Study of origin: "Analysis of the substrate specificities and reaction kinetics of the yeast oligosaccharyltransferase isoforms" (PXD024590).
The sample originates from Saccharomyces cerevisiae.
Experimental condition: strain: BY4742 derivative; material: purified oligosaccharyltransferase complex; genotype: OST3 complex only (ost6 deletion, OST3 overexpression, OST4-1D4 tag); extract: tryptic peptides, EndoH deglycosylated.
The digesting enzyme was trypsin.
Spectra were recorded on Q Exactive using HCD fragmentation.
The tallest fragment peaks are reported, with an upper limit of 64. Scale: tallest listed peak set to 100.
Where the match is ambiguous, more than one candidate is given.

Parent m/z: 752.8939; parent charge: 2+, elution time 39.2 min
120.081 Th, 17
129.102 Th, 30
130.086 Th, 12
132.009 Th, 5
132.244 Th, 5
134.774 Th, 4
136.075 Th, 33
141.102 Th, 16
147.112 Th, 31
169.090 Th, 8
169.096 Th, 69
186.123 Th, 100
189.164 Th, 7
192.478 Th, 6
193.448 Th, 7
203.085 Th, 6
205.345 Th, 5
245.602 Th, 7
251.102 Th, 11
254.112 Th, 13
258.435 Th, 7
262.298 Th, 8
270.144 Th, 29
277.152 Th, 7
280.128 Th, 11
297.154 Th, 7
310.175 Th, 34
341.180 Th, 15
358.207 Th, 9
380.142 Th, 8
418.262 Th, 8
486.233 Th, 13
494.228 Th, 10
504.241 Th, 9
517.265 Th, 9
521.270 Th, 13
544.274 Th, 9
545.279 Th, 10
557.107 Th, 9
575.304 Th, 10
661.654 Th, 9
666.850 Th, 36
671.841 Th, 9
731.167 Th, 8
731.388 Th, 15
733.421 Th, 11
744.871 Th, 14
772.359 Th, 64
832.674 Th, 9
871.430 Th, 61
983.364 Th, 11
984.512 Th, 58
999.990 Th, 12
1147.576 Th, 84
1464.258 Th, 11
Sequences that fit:
1. ATK(+57.02)YLVNNSFYK - 75%
2. none of these - 25%
Observed mass: 1503.773 Da
Ions assigned: 120.08 = imm F, 129.10 = y(1)-H2O, 130.09 = y(1)-NH3, 136.08 = imm Y, 147.11 = y(1), 277.15 = int(YL), 310.18 = y(2), 341.18 = b(3)-NH3, 358.21 = b(3), 504.24 = b(4)-NH3, 521.27 = b(4), 544.27 = y(4), 666.85 = y(10)^2+, 733.42 = b(6), 772.36 = y(6), 871.43 = y(7), 984.51 = y(8), 1147.58 = y(9)